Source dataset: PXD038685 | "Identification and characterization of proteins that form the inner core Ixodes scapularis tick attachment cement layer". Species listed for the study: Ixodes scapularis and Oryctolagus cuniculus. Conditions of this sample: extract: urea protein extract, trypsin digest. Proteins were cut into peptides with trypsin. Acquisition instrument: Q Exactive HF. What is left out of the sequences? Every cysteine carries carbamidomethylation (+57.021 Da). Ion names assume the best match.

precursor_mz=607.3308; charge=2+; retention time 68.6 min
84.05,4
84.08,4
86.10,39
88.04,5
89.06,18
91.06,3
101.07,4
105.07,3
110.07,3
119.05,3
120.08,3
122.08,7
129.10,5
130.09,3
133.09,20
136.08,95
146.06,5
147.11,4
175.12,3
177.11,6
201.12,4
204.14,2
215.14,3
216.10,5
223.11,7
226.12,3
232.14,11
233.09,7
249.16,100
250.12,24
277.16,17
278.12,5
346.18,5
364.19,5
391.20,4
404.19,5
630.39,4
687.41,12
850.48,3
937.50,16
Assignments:
84.08  Imm-K-NH3
86.10  Imm-L/I
129.10  y(1)-H2O+
130.09  y(1)-NH3+
136.08  Imm-Y
147.11  y(1)+
201.12  internal IS
249.16  a(2)+
277.16  b(2)+
346.18  b(3)-H2O+
364.19  b(3)+
630.39  y(6)+
687.41  y(7)+
850.48  y(8)+
937.50  y(9)+
Call: YISYGPTTAIK
Reliability: 0.99
Mods: none
Mass error: +6.6 ppm
Matched intensity: 66%
Bond coverage: 5 of 10
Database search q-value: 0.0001